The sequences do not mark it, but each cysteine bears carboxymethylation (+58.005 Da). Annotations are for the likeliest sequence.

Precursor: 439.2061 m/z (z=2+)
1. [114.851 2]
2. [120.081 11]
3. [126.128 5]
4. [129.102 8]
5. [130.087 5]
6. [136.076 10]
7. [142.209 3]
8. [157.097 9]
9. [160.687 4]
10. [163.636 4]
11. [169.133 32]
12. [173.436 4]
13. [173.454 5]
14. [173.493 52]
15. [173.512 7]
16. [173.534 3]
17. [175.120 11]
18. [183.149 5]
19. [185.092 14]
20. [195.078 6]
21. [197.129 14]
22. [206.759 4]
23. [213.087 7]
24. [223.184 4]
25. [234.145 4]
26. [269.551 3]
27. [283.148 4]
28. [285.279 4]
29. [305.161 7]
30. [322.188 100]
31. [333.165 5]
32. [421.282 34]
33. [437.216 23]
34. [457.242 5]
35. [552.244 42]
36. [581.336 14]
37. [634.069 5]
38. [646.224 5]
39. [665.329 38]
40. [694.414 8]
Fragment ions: 175.120 (y1 +R), 322.188 (y2 +F), 437.216 (y3 +D), 665.329 (y5 +DL), 333.165 (y5++), 213.087 (b2 +PD), 305.161 (y2-NH3), 195.078 (b2-H2O), 185.092 (a2), 120.081 (immonium F)
Putative peptide: PDDLDFR 80%
Neutral mass: 876.398 Da

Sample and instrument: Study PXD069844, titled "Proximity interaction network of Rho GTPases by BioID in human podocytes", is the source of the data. Sample from Homo sapiens. Sample conditions: material: immortalized podocytes, streptavidin pulldown; treatment: BioID bait Rac1; genotype: nucleotide-free mutant. Digestion was done with trypsin. Measurements were performed with Orbitrap Fusion as the instrument.